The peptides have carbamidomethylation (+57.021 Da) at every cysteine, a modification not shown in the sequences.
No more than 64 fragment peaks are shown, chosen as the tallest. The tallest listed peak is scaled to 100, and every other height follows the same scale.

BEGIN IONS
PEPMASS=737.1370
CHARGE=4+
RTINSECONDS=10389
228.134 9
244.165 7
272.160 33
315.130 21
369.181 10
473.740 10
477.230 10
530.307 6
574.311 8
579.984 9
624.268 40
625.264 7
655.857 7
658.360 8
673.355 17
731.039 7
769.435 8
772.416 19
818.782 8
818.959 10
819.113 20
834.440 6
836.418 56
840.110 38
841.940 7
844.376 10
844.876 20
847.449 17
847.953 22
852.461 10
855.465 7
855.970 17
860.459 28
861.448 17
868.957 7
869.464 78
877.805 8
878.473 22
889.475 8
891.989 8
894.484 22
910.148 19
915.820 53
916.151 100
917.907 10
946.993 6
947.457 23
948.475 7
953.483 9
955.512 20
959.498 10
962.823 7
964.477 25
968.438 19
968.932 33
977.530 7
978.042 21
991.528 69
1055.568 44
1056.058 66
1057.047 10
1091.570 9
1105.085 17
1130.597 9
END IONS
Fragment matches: 477.230 [y4], 624.268 [y5 +M[Oxidation]], 369.181 [y6^2 +L], 836.418 [y7 +V], 964.477 [y8 +Q], 840.110 [y22^3], 877.805 [y23^3 +L], 915.820 [y24^3 +N], 315.130 [b3 +AEN], 655.857 [b12^2], 869.464 [b16^2], 579.984 [b16^3], 991.528 [b18^2 +PF], 1055.568 [b19^2 +Q], 1105.085 [b20^2 +V], 673.355 [y6-CH4SO], 947.457 [y8-NH3], 473.740 [y8-H2O^2], 860.459 [b16-H2O^2], 228.134 [int NL], 916.151 [y24^3+i]
Hits:
1. AENLGEVLRGDRIVNTPFQVLM[Oxidation]NSEK: 90%
Modifications: oxidation on M22
Elemental formula: C126H209N37O42S
Precursor mass error: +3.8 ppm
Backbone bonds with an ion: 10 of 25
Protein match: Transmembrane 9 superfamily member 4 (Tm9sf4, Q8BH24)
Species: Mus musculus
Neutral mass: 2944.519 Da
Order not shown by the fragments: A1-E2, G5-R12, I13-T16, P17-F18, N23-K26

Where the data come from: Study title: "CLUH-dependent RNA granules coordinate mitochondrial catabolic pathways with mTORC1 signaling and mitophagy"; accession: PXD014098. Taxonomy: Mus musculus. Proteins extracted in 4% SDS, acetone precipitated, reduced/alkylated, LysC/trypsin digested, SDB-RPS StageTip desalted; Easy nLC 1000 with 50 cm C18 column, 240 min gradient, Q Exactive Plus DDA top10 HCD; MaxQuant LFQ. Recorded for this sample: material: primary hepatocytes; genotype: liver-specific Cluh knockout. Proteins were proteolysed with trypsin. Note that fragmentation was by HCD.